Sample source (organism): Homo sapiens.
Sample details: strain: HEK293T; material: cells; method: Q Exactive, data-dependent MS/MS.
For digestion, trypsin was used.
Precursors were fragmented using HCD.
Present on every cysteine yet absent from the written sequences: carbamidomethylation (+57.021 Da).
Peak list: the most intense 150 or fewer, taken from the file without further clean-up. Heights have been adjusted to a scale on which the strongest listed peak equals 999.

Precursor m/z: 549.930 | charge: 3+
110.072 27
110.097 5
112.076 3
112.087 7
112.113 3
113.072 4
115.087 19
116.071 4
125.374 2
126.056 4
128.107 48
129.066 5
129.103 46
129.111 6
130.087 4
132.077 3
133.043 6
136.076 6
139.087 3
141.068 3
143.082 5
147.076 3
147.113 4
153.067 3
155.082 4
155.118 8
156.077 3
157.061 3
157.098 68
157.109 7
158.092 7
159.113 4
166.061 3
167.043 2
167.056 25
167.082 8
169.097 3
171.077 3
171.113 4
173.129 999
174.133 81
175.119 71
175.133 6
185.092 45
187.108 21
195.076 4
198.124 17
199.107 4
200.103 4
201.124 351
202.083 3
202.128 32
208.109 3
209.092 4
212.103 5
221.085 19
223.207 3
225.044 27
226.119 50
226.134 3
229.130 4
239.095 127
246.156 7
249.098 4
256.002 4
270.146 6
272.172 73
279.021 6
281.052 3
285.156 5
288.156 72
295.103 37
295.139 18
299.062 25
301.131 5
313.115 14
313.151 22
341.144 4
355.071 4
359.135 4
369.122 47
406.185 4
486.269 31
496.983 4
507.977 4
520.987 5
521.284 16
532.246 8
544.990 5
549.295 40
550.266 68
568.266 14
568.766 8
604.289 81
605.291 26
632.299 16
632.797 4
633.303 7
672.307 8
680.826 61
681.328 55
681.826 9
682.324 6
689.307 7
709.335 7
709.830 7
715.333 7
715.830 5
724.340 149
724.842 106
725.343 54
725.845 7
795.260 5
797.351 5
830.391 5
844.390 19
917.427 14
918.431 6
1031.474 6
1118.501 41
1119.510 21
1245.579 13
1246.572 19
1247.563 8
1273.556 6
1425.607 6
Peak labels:
175.119: y1
246.156: y2
406.185: y3
604.289: y5
568.266: y10²⁺
632.299: y11²⁺
680.826: y12²⁺
724.340: y13²⁺
201.124: b2
288.156: b3
157.109: y1-H2O
158.092: y1-NH3
229.130: y2-NH3
830.391: y7-NH3
917.427: y8-NH3
1031.474: y9-NH3
1118.501: y10-NH3
1245.579: y11-H2O
1246.572: y11-NH3
672.307: y12-NH3²⁺
715.333: y13-H2O²⁺
270.146: b3-H2O
173.129: a2
157.098: int. SP-CO
159.113: int. VS-CO
167.082: int. SP-H2O
169.097: int. VS-H2O
171.113: int. PT-CO
185.092: int. SP
187.108: int. VS
198.124: int. PQ-CO
199.107: int. PT
202.083: int. SN
226.119: int. PQ
295.139: int. SPQ-H2O
313.151: int. SPQ
112.087: Imm-R-NH3
133.043: Imm-C(cam)
174.133: a2+i
202.128: b2+i
568.766: y10²⁺+i
605.291: y5+i
632.797: y11²⁺+i
681.328: y12²⁺+i
681.826: y12²⁺+2i
682.324: y12²⁺+3i
715.830: y13-H2O²⁺+i
724.842: y13²⁺+i
725.343: y13²⁺+2i
725.845: y13²⁺+3i
918.431: y8-NH3+i
1119.510: y10-NH3+i
Putative peptide: TVSPQSNSSRPTCAR
ID confidence: 90%
Not ruled out: none close
Modifications: only the fixed ones
Matched intensity: 74%
Backbone bonds with an ion: 8 of 14
Source protein: Splicing factor, arginine/serine-rich 19 (SCAF1, Q9H7N4)
Residues: 159-173
Protein's organism: Homo sapiens
Order not shown by the fragments: T1-V2, S6-R10, P11-T12